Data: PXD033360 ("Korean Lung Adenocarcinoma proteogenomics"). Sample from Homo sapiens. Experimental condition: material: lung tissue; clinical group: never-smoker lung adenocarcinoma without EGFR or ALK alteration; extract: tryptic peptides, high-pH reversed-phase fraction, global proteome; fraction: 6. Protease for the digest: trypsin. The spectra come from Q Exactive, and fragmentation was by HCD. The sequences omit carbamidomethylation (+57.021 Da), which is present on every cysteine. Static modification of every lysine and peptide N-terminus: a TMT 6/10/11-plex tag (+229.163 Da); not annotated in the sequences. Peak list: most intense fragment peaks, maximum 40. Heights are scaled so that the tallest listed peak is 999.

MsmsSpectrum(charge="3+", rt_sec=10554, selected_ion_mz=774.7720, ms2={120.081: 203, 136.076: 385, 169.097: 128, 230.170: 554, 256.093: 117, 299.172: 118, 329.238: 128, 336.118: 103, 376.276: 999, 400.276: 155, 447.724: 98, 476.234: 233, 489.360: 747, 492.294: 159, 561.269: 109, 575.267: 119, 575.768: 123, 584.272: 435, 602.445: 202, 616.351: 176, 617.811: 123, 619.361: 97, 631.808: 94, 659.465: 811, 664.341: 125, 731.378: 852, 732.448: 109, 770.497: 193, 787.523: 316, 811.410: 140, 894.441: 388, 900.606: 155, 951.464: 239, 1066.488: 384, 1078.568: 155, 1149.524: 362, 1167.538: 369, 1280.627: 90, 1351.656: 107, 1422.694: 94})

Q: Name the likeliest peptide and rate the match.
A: VASEDYGDTLAAIQGLLK
Probability correct: 0.99
Also possible: none

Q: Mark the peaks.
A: 376.276 [y1], 731.378 [b5], 659.465 [y4], 489.360 [y2], 230.170 [cleaved tag], 894.441 [b6], 136.076 [Y immonium], 1066.488 [b8], 1167.538 [b9], 1149.524 [b9-H2O], 787.523 [y5], 951.464 [b7], 602.445 [y3], 770.497 [y5-NH3], 616.351 [b4], 400.276 [b2], 900.606 [y6], 329.238 [b1], 299.172 [internal IQG], 1351.656 [b11], 336.118 [internal DYG], 1422.694 [b12], 1280.627 [b10]

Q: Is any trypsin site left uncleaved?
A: No missed sites.

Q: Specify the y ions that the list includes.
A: y1, y2, y3, y4, y5 and y6.

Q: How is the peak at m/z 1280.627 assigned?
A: The identity of the m/z 1280.627 peak is b10: the first 10 residues (VASEDYGDTL), charge 1+.

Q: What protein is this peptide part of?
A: Spectrin alpha chain, non-erythrocytic 1 (SPTAN1, Q13813), residues 1893 to 1910.